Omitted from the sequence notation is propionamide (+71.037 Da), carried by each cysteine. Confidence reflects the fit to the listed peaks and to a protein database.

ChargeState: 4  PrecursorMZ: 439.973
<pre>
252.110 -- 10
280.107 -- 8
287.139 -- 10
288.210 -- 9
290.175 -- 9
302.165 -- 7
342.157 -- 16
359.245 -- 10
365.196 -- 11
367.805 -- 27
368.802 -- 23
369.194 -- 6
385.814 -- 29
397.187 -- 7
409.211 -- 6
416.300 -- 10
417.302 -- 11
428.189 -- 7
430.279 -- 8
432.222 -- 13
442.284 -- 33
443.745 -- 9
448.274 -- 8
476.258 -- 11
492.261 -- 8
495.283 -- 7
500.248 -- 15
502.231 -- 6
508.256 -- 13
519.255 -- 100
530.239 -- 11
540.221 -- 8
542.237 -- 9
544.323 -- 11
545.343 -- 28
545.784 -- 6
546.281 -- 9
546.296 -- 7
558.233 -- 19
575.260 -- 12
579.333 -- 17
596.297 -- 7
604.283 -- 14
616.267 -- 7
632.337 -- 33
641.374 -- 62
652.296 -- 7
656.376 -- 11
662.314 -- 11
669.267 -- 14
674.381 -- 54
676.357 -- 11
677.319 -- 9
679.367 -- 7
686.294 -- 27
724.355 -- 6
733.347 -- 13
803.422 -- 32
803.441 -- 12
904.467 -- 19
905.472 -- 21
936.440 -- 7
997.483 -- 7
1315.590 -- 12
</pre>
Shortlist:
  KHNLCGETEEEKIR [0.90]
Modifications: only the fixed ones; Molecular formula: C72H121N23O26S; Theoretical neutral mass: 1755.8574 Da; Explained intensity: 22%; Backbone bonds with an ion: 6 of 13; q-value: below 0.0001; Measured neutral mass: 1755.863 Da; Order not fixed by the main ion series: K1-G6, K12-R14
Labelled peaks: 416.300 y3, 545.343 y4, 674.381 y5, 803.422 y6, 904.467 y7, 302.165 y7^3, 724.355 b6, 656.376 y5-H2O, 508.256 y8-H2O^2, 476.258 b4-NH3, 936.440 b8-H2O, 905.472 y7 iso1

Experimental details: Derived from Homo sapiens. Experimental condition: material: cerebral cortex; clinical group: Alzheimer disease; extract: sarkosyl-insoluble fraction. Cleavage enzyme: trypsin. What were the spectra measured on? timsTOF Pro.